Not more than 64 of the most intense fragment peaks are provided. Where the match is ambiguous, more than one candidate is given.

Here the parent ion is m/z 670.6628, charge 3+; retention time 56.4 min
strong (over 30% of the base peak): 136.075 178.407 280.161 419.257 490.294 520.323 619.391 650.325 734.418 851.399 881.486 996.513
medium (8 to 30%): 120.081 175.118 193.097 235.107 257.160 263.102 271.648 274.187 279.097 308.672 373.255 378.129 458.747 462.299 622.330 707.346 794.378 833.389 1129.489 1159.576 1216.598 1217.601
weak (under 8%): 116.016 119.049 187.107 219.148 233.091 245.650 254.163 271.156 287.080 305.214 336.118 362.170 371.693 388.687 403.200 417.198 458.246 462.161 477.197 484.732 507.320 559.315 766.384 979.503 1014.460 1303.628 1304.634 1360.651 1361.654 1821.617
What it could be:
- [TMTpro]-NAC[Carbamidomethyl]GSGYDFDVFVVR (almost certain, 99%)
PTMs: a TMTpro tag on the N-terminus and carbamidomethylation on C3
Formula: C83[13C]7H133N21[15N]2O27S
Calculated mass: 2008.9638 Da
Intensity explained: 75%
Backbone bonds with an ion: 14 of 14
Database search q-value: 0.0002
Protein match: NADH dehydrogenase [ubiquinone] flavoprotein 1, mitochondrial (NDUFV1, P49821)
Location: 185-199
Organism: Homo sapiens
Order taken from the database: none
Peak identities: 136.075 = immonium Y, 996.513 = y8, 419.257 = b1, 490.294 = b2, 619.391 = y5, 851.399 = b6, 881.486 = y7, 734.418 = y6, 520.323 = y4, 650.325 = b3, 175.118 = y1, 707.346 = b4, 120.081 = immonium F, 794.378 = b5, 1217.601 = y10 iso1, 1216.598 = y10, 274.187 = y2, 1159.576 = y9, 235.107 = int. DF-CO, 373.255 = y3, 622.330 = a3, 378.129 = int. DFD, 1129.489 = b8, 462.299 = a2, 257.160 = y2-NH3, 263.102 = int. DF, 279.097 = int. YD, 833.389 = b6-H2O, 336.118 = int. GYD, 305.214 = cleaved tag, 362.170 = int. FDV, 1361.654 = y12 iso1, 1014.460 = b7, 1360.651 = y12, 1304.634 = y11 iso1, 477.197 = int. DFDV, 766.384 = a5, 1303.628 = y11

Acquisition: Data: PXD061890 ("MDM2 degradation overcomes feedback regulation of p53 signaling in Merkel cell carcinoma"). The sample is from Homo sapiens. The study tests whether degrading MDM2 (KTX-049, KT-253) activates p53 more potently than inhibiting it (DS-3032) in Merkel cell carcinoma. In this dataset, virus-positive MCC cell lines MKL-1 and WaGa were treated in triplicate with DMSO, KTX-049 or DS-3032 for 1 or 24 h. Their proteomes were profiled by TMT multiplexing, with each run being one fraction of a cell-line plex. The proteins had been digested by trypsin. Which instrument and fragmentation? Orbitrap Fusion Lumos and HCD.